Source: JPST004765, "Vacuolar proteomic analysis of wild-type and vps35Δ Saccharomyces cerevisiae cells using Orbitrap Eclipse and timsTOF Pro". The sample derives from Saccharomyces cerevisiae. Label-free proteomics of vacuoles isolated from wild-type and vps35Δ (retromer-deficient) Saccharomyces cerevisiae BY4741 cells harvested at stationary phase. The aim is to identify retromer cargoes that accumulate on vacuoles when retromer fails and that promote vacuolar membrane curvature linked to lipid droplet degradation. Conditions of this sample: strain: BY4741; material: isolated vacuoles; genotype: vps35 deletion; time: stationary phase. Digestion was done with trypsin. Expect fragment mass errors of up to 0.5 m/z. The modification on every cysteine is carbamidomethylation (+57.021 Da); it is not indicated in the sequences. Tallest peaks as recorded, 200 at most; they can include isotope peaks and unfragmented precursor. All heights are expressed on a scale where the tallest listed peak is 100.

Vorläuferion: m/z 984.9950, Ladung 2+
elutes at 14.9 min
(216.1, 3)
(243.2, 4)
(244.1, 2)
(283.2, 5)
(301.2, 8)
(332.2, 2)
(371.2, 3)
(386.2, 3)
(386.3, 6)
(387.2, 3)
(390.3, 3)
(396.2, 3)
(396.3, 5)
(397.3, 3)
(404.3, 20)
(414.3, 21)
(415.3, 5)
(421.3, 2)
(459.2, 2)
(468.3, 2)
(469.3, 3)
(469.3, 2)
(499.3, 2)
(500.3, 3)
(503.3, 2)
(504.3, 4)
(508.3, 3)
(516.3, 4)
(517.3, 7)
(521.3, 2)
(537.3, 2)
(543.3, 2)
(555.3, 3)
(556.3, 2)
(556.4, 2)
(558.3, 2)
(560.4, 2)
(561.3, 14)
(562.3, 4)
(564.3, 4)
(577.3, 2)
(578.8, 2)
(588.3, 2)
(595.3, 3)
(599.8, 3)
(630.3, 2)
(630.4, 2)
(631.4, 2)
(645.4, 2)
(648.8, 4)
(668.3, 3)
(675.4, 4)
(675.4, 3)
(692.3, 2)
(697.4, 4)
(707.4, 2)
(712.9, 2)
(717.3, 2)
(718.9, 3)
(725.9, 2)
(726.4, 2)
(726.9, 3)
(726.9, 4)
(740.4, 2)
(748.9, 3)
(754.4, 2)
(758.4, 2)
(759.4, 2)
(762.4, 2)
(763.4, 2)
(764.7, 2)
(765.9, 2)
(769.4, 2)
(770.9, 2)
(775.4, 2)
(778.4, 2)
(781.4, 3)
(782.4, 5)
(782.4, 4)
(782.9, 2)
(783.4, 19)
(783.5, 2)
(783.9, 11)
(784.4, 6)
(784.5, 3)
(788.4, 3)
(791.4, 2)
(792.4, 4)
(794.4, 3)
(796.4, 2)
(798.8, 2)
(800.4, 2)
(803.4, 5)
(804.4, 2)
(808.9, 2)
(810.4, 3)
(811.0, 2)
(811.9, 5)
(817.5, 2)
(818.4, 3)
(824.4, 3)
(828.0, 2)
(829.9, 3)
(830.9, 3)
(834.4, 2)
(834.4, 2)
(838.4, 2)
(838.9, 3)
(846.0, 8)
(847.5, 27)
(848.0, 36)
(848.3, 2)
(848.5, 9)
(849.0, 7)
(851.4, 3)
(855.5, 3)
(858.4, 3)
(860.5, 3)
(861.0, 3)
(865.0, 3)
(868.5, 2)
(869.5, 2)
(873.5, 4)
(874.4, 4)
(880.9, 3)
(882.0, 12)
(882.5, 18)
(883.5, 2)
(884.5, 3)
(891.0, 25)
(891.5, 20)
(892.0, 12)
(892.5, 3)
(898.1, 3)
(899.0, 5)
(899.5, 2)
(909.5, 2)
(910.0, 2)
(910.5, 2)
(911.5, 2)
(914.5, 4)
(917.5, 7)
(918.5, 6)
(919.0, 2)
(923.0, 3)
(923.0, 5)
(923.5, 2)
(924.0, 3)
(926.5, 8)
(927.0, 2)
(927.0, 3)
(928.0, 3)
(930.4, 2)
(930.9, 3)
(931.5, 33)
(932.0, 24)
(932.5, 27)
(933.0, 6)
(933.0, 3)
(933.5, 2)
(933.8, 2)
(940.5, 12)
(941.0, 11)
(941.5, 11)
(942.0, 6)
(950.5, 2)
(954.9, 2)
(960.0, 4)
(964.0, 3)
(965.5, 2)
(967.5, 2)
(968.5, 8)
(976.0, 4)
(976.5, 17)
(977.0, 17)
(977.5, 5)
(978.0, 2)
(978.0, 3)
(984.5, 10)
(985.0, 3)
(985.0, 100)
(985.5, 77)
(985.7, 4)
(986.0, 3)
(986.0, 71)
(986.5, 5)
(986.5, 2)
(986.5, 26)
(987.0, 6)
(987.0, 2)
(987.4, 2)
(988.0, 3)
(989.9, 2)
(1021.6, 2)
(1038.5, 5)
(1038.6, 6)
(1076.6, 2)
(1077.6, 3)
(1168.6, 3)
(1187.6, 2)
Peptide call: ATQLFNQQQQHQLQSVA
Estimated confidence: high, 99%
Mods: none
Molecular formula: C84H133N27O28
Mass error: -3.0 ppm
Explained intensity: 20%
Source protein: Low-affinity phosphate transporter PHO91 (PHO91, P27514)
Species: Saccharomyces cerevisiae
Neutral mass: 1967.975 Da
Termini: one end was not made by the enzyme
Peak assignments: 404.3 y4, 517.3 y5 +L, 645.4 y6 +Q, 782.4 y7 +H, 910.5 y8 +Q, 1038.6 y9 +Q, 899.0 y15^2, 301.2 b3 +ATQ, 414.3 b4 +L, 561.3 b5 +F, 675.4 b6 +N, 803.4 b7 +Q, 931.5 b8 +Q, 1187.6 b10 +QQ, 783.4 b13^2 +HQL, 847.5 b14^2 +Q, 891.0 b15^2 +S, 283.2 b3-18, 396.3 b4-18, 543.3 b5-18, 914.5 b8-17, 940.5 b16^2 or y16-18^2, 976.0 precursor-18^2, 415.3 b4 M+1, 562.3 b5 M+1, 804.4 b7 M+1